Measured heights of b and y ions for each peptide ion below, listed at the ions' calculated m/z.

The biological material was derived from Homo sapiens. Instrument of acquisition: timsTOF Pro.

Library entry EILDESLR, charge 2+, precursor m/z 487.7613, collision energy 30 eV
243.134 <0.171> = b2
288.203 <0.148> = y2
375.235 <0.304> = y3
504.278 <0.160> = y4
619.305 <0.989> = y5
732.389 <1.000> = y6
845.473 <0.073> = y7

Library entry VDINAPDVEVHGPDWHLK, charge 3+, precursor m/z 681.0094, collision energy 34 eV
215.103 <0.297> = b2
260.197 <0.216> = y2
328.187 <0.092> = b3
397.256 <0.331> = y3
398.211 <0.096> = y6^2
442.230 <0.104> = b4
495.251 <0.202> = y8^2
513.267 <0.359> = b5
544.785 <0.254> = y9^2
583.335 <0.291> = y4
595.296 <0.246> = b11^2
609.307 <0.212> = y10^2
610.320 <0.150> = b6
658.841 <0.475> = y11^2
698.362 <0.096> = y5
716.354 <0.192> = y12^2
725.346 <0.096> = b7
764.881 <1.000> = y13^2
795.415 <0.262> = y6
800.399 <0.475> = y14^2
852.436 <0.395> = y7
857.421 <0.367> = y15^2
913.963 <0.224> = y16^2
953.457 <0.118> = b9
971.476 <0.232> = y17^2
989.495 <0.292> = y8
1088.564 <0.084> = y9
1217.606 <0.246> = y10
1316.675 <0.134> = y11
1431.702 <0.040> = y12
1528.754 <0.126> = y13

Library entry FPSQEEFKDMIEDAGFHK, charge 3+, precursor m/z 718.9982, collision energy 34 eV
245.128 <0.692> = b2
488.262 <0.535> = y4
524.250 <0.791> = y9^2
559.299 <0.250> = y5
589.262 <0.430> = b5
645.811 <0.646> = y11^2
674.326 <0.500> = y6
676.813 <0.541> = b11^2
718.304 <0.506> = b6
719.345 <0.424> = y12^2
783.867 <0.796> = y13^2
803.368 <1.000> = y7
865.373 <0.337> = b7
912.417 <0.727> = y15^2
916.452 <0.390> = y8
955.933 <0.564> = y16^2
1004.459 <0.634> = y17^2
1004.941 <0.860> = b17^2
1047.493 <0.395> = y9
1108.495 <0.453> = b9
1162.520 <0.262> = y10
1239.535 <0.244> = b10
1437.683 <0.308> = y12
1566.726 <0.297> = y13

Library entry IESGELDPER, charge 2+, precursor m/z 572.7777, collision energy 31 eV
243.134 <0.424> = b2
387.187 <0.466> = b4
401.214 <0.538> = y3
516.230 <0.390> = b5
516.241 <0.407> = y4
629.314 <0.347> = b6
629.325 <0.530> = y5
744.341 <0.127> = b7
758.368 <0.309> = y6
815.389 <0.174> = y7
902.421 <1.000> = y8
1031.464 <0.381> = y9

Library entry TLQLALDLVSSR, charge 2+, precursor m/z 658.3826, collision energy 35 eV
343.198 <0.536> = b3
349.183 <0.252> = y3
448.251 <0.378> = y4
456.282 <0.450> = b4
527.319 <0.324> = b5
561.336 <0.302> = y5
640.403 <0.122> = b6
676.362 <0.741> = y6
789.446 <1.000> = y7
860.484 <0.860> = y8
967.582 <0.219> = b9
973.568 <0.651> = y9
1101.626 <0.464> = y10

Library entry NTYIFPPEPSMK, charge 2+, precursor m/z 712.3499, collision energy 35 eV
216.098 <0.869> = b2
379.161 <1.000> = b3
492.245 <0.662> = b4
785.386 <0.584> = y7
932.455 <0.500> = y8
962.462 <0.077> = b8
1045.539 <0.692> = y9

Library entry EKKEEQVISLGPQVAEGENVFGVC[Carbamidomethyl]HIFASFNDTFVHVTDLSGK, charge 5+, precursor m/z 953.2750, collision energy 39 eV
291.166 <0.671> = y3
478.264 <1.000> = y9^2
515.282 <0.546> = b4
536.288 <0.678> = b9^2
620.325 <0.421> = y6
644.325 <0.520> = b5
719.393 <0.585> = y7
733.896 <0.724> = b13^2
772.384 <0.493> = b6
783.430 <0.447> = b14^2
790.391 <0.428> = y14^2
818.949 <0.671> = b15^2
856.452 <0.415> = y8
871.452 <0.395> = b7
955.521 <0.434> = y9
1071.568 <0.158> = b9
1083.058 <0.631> = b20^2
1102.589 <0.691> = y10
1241.674 <0.697> = b11
1299.626 <0.710> = y23^2
1499.214 <0.599> = y27^2

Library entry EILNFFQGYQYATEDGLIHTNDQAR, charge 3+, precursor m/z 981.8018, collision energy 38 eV
243.134 <0.542> = b2
356.218 <0.910> = b3
470.261 <0.542> = b4
534.283 <0.587> = y9^2
562.794 <1.000> = y10^2
617.329 <0.619> = b5
704.332 <0.387> = y6
735.353 <0.709> = y13^2
764.398 <0.452> = b6
841.391 <0.323> = y7
852.403 <0.587> = y15^2
916.432 <0.568> = y16^2
949.478 <0.671> = b8
954.475 <0.290> = y8
1026.474 <0.452> = y18^2
1090.504 <0.639> = y19^2
1124.581 <0.368> = y10
1164.038 <0.510> = y20^2
1237.572 <0.439> = y21^2
1349.625 <0.568> = b23^2
1351.136 <0.071> = y23^2
1469.698 <0.123> = y13

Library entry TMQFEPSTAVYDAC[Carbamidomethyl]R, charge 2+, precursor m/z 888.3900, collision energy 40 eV
361.154 <0.857> = b3
406.187 <0.775> = y3
508.222 <0.827> = b4
637.265 <0.837> = b5
684.277 <0.898> = y5
734.318 <0.398> = b6
783.345 <0.816> = y6
854.383 <1.000> = y7
1042.462 <0.398> = y9
1139.515 <0.653> = y10
1268.558 <0.102> = y11
1415.626 <0.684> = y12